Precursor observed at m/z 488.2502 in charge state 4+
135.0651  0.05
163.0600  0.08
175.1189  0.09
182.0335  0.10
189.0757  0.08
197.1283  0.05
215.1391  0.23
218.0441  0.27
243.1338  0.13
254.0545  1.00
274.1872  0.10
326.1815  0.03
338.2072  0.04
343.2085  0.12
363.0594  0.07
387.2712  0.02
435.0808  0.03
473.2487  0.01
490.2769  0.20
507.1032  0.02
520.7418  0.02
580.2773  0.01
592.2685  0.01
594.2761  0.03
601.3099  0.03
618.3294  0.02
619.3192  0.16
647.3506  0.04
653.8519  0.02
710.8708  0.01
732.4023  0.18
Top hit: no peptide assigned

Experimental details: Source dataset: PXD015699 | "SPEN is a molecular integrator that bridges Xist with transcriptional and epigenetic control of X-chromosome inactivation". The sample was prepared from Mus musculus. The sample: material: nuclear extract; extract: GFP-trap immunoprecipitate. Proteins were digested with trypsin. Instrument: Q Exactive HF-X, HCD.